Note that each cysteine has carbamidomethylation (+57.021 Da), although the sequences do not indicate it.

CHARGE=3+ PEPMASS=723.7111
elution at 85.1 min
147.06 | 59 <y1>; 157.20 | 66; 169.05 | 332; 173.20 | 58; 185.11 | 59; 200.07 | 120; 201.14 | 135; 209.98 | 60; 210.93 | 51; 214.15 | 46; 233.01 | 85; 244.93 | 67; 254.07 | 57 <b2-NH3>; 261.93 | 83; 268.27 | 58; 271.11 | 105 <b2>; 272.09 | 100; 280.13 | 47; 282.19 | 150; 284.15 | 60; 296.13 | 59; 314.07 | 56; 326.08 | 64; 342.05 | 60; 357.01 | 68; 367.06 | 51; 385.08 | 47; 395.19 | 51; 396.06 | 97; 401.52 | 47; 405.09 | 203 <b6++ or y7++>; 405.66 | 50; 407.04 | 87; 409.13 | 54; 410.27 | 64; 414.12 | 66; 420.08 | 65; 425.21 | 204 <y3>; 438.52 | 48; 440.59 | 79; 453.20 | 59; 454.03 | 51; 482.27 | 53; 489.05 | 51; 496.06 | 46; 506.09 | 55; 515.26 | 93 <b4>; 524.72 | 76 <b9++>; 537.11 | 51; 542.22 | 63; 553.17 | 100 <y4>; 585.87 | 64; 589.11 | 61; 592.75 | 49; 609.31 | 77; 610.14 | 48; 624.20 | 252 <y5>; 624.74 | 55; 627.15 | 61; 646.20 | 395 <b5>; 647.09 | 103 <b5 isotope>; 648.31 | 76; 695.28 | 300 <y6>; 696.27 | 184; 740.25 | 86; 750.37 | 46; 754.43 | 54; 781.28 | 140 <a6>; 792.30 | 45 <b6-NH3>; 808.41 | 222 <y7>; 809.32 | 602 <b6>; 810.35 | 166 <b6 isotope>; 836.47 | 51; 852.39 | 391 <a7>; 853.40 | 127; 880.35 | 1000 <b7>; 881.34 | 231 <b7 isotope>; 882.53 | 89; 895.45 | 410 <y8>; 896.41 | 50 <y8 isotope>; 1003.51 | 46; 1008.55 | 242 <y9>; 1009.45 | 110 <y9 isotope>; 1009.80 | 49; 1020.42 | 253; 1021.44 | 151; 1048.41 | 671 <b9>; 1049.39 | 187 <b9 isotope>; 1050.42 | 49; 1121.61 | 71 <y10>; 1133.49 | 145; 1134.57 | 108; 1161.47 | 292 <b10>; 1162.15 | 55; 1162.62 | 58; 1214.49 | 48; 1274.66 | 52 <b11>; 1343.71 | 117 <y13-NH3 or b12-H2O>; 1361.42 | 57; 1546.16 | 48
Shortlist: {"RNPFMYAPAILSLAAQYDK": "99%"}
Modifications: none
Formula: C100H153N25O27S
Calculated monoisotopic mass: 2168.1088 Da
Precursor error: +1.2 ppm
Intensity explained: 57%
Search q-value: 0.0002
Residues whose order the peaks leave open: R1-N2, P3-F4, P8-A9, Y17-D18

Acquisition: The protease here was trypsin. Fragmented using HCD. Fragment masses are of low resolution, good to about 0.5 m/z.